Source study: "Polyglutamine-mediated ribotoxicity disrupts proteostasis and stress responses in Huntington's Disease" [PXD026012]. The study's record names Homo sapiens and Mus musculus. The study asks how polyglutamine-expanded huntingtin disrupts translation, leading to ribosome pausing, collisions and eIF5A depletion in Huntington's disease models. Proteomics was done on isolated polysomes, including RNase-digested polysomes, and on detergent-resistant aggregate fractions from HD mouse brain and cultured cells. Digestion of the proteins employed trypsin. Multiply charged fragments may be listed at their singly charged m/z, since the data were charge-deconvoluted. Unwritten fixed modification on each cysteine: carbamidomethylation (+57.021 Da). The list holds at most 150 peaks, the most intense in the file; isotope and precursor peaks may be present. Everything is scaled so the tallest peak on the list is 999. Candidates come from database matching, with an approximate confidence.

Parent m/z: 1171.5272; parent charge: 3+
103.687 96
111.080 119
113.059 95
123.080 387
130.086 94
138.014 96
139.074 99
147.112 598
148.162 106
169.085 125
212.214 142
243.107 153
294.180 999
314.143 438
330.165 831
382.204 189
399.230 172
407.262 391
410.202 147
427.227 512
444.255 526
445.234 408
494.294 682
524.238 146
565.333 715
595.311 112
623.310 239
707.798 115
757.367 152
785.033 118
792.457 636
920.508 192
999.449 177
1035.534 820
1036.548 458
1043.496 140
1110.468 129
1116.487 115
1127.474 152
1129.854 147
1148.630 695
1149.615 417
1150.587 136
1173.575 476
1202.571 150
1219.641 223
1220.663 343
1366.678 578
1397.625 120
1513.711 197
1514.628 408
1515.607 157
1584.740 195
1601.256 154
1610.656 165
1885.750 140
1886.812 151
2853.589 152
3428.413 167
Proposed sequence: AGNALGGVDNEEEEELGDEAM[+15.9949]M[+15.9949]ALDQNLASLFK
Certainty: 0.90
Theoretical neutral mass: 3511.5607 Da
Precursor neutral mass: 3511.560 Da
Labelled peaks:
130.09 → y(1)-NH3
147.11 → y(1)
243.11 → b(3)
294.18 → y(2)
314.14 → b(4)
399.23 → a(5)
407.26 → y(3)
410.20 → b(5)-NH3
427.23 → b(5)
494.29 → y(4)
524.24 → b(7)-NH3
565.33 → y(5)
623.31 → b(8)-NH3
757.37 → y(13)^2
792.46 → y(7)
920.51 → y(8)
1035.53 → y(9)
1110.47 → b(12)-NH3
1127.47 → b(12)
1148.63 → y(10)
1219.64 → y(11)
1366.68 → y(12)
1513.71 → y(13)
1514.63 → b(15)
1584.74 → y(14)
1610.66 → b(16)-NH3